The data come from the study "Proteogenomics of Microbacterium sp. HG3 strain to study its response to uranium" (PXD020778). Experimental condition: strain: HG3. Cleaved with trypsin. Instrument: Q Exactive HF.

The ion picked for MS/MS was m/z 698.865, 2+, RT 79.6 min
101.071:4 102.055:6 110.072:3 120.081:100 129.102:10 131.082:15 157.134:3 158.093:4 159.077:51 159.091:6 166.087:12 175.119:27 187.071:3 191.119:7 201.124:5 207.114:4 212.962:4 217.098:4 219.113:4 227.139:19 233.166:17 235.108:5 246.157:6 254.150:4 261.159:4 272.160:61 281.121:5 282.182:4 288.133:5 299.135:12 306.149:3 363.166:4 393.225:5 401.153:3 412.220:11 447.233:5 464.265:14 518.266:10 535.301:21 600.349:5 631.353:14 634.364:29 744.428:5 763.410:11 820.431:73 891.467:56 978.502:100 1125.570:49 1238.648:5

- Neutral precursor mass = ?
  1395.715 Da, from (m/z − 1.00728) × 2.

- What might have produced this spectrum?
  {"SALFSAGEVAAFAR": "99%"}

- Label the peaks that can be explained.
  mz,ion
102.055,imm E
120.081,imm F
131.082,a2
158.093,y1-NH3
159.077,b2
175.119,y1
187.071,internal-GE
191.119,internal-AF-CO
207.114,internal-FS-CO
217.098,internal-FS-H2O
219.113,internal-AF
233.166,internal-LF-CO
235.108,internal-FS
246.157,y2
254.150,b3-H2O
261.159,internal-LF
272.160,b3
363.166,internal-FSAG
393.225,y3
447.233,y4-NH3
464.265,y4
535.301,y5
634.364,y6
763.410,y7
820.431,y8
891.467,y9
978.502,y10
1125.570,y11
1238.648,y12